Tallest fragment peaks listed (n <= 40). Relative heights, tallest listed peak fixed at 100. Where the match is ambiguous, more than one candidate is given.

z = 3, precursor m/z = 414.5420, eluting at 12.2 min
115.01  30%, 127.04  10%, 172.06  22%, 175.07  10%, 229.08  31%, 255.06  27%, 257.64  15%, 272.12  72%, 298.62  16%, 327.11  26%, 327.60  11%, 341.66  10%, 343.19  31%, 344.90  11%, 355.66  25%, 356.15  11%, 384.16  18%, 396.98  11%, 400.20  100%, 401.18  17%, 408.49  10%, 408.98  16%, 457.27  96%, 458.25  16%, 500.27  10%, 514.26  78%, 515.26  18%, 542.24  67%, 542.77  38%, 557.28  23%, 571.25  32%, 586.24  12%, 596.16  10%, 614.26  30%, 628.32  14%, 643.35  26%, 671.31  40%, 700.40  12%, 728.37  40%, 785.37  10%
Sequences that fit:
- RGDWRDPSPR - 0.99
Calculated mass: 1240.6061 Da
Intensity explained: 27%
Backbone bonds with an ion: 4 of 9
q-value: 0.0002
Protein match: Endonuclease 8-like 2 (NEIL2, Q969S2)
Residues: 155-164
Precursor neutral mass: 1240.604 Da
Marked peaks:
115.01  30% unknown, 127.04  10% unknown, 172.06  22% unknown, 175.07  10% y1, 229.08  31% unknown, 255.06  27% y2-NH3, 257.64  15% unknown, 272.12  72% y2, 298.62  16% unknown, 327.11  26% b5-H2O++, 327.60  11% unknown, 341.66  10% unknown, 343.19  31% unknown, 344.90  11% unknown, 355.66  25% unknown, 356.15  11% unknown, 384.16  18% unknown, 396.98  11% unknown, 400.20  100% unknown, 401.18  17% unknown, 408.49  10% unknown, 408.98  16% unknown, 457.27  96% y7++, 458.25  16% unknown, 500.27  10% unknown, 514.26  78% unknown, 515.26  18% unknown, 542.24  67% unknown, 542.77  38% unknown, 557.28  23% unknown, 571.25  32% y5, 586.24  12% unknown, 596.16  10% unknown, 614.26  30% unknown, 628.32  14% unknown, 643.35  26% unknown, 671.31  40% b5, 700.40  12% unknown, 728.37  40% unknown, 785.37  10% unknown

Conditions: Sample species: Homo sapiens. The protein sample was treated with trypsin for digestion. MS2 spectra: HCD, acquired on Orbitrap Fusion Lumos. Fragment masses are of low resolution, good to about 0.5 m/z.